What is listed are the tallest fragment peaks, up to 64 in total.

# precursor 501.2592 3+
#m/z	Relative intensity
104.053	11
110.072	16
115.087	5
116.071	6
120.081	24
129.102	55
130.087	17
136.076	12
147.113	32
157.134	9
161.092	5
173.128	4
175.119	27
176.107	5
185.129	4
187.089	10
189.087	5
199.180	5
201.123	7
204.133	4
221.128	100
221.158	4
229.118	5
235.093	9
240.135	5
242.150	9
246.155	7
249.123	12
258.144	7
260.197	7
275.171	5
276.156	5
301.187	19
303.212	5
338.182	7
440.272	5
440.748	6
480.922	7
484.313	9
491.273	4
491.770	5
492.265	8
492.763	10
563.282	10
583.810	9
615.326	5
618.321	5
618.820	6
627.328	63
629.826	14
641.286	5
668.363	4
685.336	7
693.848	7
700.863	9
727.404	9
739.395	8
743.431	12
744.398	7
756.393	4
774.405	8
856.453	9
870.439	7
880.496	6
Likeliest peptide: TFSGQTHGFVHRK (prob. 99%)
PTMs: none | Calculated mass: 1500.7586 Da | Intensity explained: 52% | Measured neutral mass: 1500.756 Da | Stretches of unproven order: G4-Q5, G8-V10
Fragment assignments: y1 147.11, y2 303.21, y3 440.27, y6 743.43, y7 880.50, y7^2+ 440.75, y8^2+ 491.27, y10^2+ 583.81, y11^2+ 627.33, y12^2+ 700.86, b2 249.12, y1-18 129.10, y1-17 130.09, y11-18^2+ 618.32, y11-17^2+ 618.82, a2 221.13, imm. H 110.07, imm. F 120.08

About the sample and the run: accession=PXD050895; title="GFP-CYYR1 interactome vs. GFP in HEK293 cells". Organism of origin: Homo sapiens. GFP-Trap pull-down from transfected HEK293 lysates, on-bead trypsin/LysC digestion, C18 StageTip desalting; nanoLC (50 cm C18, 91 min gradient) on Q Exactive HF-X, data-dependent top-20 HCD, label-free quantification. Experimental condition: strain: HEK293; material: cell lysate; extract: GFP-Trap affinity pull-down. Cleaved with trypsin. Acquisition details: instrument Q Exactive HF-X, fragmentation HCD.